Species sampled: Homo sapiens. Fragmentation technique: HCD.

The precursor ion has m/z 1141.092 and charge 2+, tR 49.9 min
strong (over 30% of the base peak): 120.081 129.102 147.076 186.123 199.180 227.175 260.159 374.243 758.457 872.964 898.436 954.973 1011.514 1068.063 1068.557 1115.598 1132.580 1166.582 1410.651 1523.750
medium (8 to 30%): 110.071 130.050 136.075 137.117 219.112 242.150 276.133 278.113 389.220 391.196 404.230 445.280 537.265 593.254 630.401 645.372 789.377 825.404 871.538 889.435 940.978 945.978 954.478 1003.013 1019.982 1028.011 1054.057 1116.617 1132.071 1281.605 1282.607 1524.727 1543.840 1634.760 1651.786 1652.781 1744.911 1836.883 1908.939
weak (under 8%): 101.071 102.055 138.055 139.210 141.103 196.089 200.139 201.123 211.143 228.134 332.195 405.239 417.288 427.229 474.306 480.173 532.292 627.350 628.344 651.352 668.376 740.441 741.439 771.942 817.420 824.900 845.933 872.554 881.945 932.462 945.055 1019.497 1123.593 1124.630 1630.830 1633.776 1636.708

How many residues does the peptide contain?
Residues: 20.

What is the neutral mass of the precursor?
First m/z − 1.00728, then × 2: 2280.169 Da.

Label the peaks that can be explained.
147.076,y(1)
260.159,y(2)
537.265,y(4)
1166.582,y(10)
1281.605,y(11)
1410.651,y(12)
1523.750,y(13)
1651.786,y(14)
1836.883,y(16)
954.478,y(17)++
1028.011,y(18)++
227.175,b(2)
374.243,b(3)
445.280,b(4)
630.401,b(6)
758.457,b(7)
871.538,b(8)
1115.598,b(10)
771.942,b(14)++
1744.911,b(16)
872.964,b(16)++
1011.514,b(18)++
1068.063,b(19)++
130.050,y(1)-NH3
242.150,y(2)-H2O
1633.776,y(14)-H2O
1634.760,y(14)-NH3
881.945,y(15)-NH3++
1019.497,y(18)-NH3++
740.441,b(7)-H2O
741.439,b(7)-NH3
945.978,b(17)-NH3++
1003.013,b(18)-NH3++
199.180,a(2)
417.288,a(4)
1132.071,prec-H2O++
1132.580,prec-NH3++
186.123,internal GK
200.139,internal NI-CO
201.123,internal LS
219.112,internal FA
228.134,internal NI
276.133,internal FAG
278.113,internal YN
332.195,internal IFA
389.220,internal IFAG
391.196,internal YNI
404.230,internal FAGK
480.173,internal SDYN
101.071,immonium Q
102.055,immonium E
120.081,immonium F
136.075,immonium Y
954.973,y(17)++ isotope
1068.557,b(19)++ isotope
1282.607,y(11) isotope
1652.781,y(14) isotope

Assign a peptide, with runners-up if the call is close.
- LIFAGKQLEDGRTLSDYNIQ	99%

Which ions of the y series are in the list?
y1, y2, y4, y10, y11, y12, y13, y14, y16, y17 and y18.

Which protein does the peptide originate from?
Ubiquitin-ribosomal protein eL40 fusion protein (UBA52, P62987), residues 43 to 62; it is shared, with other genes numbering 3.

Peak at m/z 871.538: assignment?
The ion observed at m/z 871.538 is b(8). It represents the first 8 residues (LIFAGKQL), charge 1+.